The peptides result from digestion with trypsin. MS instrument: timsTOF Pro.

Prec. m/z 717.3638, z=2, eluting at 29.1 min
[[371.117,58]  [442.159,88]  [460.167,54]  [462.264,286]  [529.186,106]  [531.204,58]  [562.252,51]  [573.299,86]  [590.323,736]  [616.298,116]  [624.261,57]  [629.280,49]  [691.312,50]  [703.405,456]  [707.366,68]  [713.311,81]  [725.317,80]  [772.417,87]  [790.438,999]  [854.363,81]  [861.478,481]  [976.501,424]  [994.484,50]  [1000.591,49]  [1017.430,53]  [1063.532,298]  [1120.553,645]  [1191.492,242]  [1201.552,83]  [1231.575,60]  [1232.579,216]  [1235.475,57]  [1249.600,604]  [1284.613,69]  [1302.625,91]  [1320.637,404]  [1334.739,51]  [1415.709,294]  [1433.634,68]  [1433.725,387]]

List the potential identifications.
IAEGSDASIQSTVR
Posterior probability: 99%
Close rivals: none found

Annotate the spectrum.
790.44 y7, 590.32 y5, 1120.55 y11, 1249.60 y12, 861.48 y8, 703.41 y6, 976.50 y9, 1320.64 y13, 1433.73 precursor, 1063.53 y10, 462.26 y4, 1232.58 y12-NH3, 616.30 y12-H2O 2+, 1302.63 y13-H2O, 573.30 y5-NH3, 713.31 b8-H2O, 1231.58 y12-H2O

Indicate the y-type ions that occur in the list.
y4, y5, y6, y7, y8, y9, y10, y11, y12 and y13.

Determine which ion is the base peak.
The identity of the m/z 790.438 peak is y7: the last 7 residues (SIQSTVR), charge 1+.

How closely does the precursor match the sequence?
Calculation gives m/z 717.3652, hence an error of -1.9 ppm.

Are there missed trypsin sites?
None.